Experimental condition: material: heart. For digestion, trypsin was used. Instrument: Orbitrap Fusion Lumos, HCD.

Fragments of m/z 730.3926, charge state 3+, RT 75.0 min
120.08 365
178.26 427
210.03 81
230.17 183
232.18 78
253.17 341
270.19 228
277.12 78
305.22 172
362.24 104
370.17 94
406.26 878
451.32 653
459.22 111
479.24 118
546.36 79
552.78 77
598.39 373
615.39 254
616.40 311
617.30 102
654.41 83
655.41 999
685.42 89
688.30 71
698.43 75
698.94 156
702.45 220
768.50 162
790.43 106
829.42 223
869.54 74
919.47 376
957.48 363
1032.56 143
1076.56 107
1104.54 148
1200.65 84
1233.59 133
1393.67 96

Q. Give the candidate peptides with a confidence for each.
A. IRPGEFEQFESTIGFK[TMTpro] - very strong

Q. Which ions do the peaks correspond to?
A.
- 451.32: y1
- 598.39: y2
- 655.41: y3
- 768.50: y4
- 869.54: y5
- 270.19: b2
- 829.42: b7
- 957.48: b8
- 479.24: b8^2
- 1104.54: b9
- 552.78: b9^2
- 1233.59: b10
- 617.30: b10^2
- 253.17: b2-NH3
- 1076.56: a9
- 277.12: internal EF
- 688.30: internal PGEFEQ
- 120.08: imm F
- 305.22: whole tag

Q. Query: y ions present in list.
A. y1, y2, y3, y4 and y5.